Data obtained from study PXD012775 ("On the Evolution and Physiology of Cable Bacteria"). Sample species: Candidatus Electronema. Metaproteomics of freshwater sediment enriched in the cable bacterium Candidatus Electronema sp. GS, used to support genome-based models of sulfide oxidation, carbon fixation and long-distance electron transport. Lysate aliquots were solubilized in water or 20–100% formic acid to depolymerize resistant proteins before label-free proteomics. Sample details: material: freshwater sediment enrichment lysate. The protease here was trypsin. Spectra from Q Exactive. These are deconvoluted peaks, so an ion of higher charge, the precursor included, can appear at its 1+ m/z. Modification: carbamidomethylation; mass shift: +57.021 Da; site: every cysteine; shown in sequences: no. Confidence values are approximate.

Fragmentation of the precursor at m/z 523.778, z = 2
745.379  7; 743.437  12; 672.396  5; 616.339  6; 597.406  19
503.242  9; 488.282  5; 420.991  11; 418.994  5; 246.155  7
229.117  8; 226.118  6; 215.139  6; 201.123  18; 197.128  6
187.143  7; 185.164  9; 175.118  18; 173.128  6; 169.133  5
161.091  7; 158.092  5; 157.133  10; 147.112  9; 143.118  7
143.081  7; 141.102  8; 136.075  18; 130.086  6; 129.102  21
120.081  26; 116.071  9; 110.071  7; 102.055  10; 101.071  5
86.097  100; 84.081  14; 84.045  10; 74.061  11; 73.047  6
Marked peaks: 74.061 = imm. T; 84.045 = imm. E-H2O; 86.097 = imm. L/I; 101.071 = imm. Q; 102.055 = imm. E; 158.092 = y1-NH3; 161.091 = a2; 175.118 = y1; 246.155 = y2; 488.282 = y4; 616.339 = y5; 745.379 = y6
ID: STLEQLEAR, 98%
Formula: C43H75N13O17
Share of listed intensity explained: 41%
Cleavages seen: 5 of 8
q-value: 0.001
From protein: Large ribosomal subunit protein uL4 (rplD, A0A521G4S2)